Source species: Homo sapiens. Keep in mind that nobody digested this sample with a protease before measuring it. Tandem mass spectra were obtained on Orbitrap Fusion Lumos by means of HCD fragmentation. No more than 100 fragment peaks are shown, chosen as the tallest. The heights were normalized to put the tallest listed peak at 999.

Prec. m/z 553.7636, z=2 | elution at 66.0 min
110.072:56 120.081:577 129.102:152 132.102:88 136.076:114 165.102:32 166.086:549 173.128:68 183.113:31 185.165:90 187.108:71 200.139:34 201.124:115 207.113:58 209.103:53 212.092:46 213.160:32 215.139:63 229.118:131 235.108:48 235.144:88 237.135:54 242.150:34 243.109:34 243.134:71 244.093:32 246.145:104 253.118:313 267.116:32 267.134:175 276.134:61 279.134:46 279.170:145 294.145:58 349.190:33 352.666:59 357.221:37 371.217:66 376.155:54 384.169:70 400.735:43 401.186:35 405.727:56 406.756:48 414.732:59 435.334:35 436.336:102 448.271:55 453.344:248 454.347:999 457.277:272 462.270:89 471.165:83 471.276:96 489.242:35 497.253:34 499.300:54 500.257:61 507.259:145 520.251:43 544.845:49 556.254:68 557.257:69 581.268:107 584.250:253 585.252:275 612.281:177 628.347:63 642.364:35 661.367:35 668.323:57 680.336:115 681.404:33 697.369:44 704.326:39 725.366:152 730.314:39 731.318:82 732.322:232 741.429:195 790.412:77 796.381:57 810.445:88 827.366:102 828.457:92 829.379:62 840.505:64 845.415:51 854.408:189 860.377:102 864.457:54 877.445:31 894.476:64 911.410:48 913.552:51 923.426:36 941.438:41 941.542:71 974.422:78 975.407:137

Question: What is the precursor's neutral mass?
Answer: By the relation M = (m/z − 1.00728) × 2, M is 1105.513 Da.

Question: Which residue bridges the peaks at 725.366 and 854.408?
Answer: The interval measures 129.042 and matches glutamate (E), residue mass 129.043.

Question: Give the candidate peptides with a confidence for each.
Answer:
* VHM[+15.9949]LDIESF: high, 99%

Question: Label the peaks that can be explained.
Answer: 166.086 y(1), 253.118 y(2), 237.135 b(2), 384.169 b(3), 497.253 b(4), 612.281 b(5), 725.366 b(6), 854.408 b(7), 941.438 b(8), 235.108 y(2)-H2O, 661.367 b(6)-CH4SO, 790.412 b(7)-CH4SO, 877.445 b(8)-CH4SO, 923.426 b(8)-H2O, 697.369 a(6), 376.155 M[+15.9949]LD internal, 489.242 M[+15.9949]LDI internal, 110.072 Imm-H, 120.081 Imm-F

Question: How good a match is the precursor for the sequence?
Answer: Calc. m/z 553.7630, error +1.1 ppm.

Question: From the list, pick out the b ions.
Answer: b2, b3, b4, b5, b6, b7 and b8.